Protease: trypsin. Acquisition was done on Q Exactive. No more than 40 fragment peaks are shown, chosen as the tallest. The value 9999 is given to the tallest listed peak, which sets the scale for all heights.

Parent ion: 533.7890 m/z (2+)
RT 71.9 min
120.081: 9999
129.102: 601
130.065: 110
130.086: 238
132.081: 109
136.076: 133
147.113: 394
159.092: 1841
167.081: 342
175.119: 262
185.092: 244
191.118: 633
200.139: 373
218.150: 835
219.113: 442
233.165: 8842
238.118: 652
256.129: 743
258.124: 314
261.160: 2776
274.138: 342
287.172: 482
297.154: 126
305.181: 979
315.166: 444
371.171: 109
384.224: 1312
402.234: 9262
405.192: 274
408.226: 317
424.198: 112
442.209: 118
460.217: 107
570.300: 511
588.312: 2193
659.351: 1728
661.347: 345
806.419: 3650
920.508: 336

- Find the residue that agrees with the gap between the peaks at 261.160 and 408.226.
  The gap equals 147.066 and corresponds to phenylalanine (F), which has a residue mass of 147.068.

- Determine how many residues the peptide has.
  9 amino acid residues.

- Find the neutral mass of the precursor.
  1065.563 Da, which is the difference m/z − 1.00728 multiplied by 2.

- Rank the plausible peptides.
  FLFAWPSAK
Estimated confidence: 0.99

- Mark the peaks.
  {"y(1)": 147.113, "y(2)": 218.150, "y(3)": 305.181, "y(4)": 402.234, "y(5)": 588.312, "y(6)": 659.351, "y(7)": 806.419, "b(2)": 261.160, "b(3)": 408.226, "y(1)-H2O": 129.102, "y(1)-NH3": 130.086, "y(2)-H2O": 200.139, "y(3)-H2O": 287.172, "y(4)-H2O": 384.224, "y(5)-H2O": 570.300, "a(2)": 233.165, "internal PS-H2O": 167.081, "internal PS": 185.092, "internal FA-CO": 191.118, "internal FA": 219.113, "internal PSA-H2O": 238.118, "internal PSA": 256.129, "internal AW": 258.124, "internal WPS": 371.171, "internal FAW": 405.192, "internal AWPS": 442.209, "immonium F": 120.081, "immonium W": 159.092}